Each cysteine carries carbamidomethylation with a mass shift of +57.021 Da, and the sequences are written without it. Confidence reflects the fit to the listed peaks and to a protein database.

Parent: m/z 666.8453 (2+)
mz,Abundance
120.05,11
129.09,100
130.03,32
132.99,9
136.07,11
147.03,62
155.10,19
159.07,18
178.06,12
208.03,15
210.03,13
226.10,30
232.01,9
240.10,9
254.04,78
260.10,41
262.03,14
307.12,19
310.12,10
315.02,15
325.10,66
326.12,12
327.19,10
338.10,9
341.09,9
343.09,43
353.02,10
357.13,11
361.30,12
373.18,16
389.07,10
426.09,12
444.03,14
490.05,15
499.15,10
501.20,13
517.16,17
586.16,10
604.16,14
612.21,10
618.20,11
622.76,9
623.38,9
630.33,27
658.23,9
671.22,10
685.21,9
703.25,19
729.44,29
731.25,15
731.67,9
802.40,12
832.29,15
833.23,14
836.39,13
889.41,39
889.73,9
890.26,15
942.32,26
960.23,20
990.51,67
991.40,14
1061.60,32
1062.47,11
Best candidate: EEQGCVIEKLK (almost certain)
Elemental formula: C56H97N15O20S; Theoretical neutral mass: 1331.6755 Da; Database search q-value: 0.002; Measured neutral mass: 1331.676 Da
What each peak is: 129.09 = y1-H2O | 147.03 = y1 | 260.10 = y2 | 426.09 = b4-H2O | 444.03 = b4 | 517.16 = y4 | 586.16 = b5-H2O | 604.16 = b5 | 630.33 = y5 | 685.21 = b6-H2O | 703.25 = b6 | 729.44 = y6 | 889.41 = y7

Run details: Peptides were produced with trypsin as the protease. Precursors were fragmented using HCD. Low-resolution MS/MS; allow 0.5 m/z on fragment masses.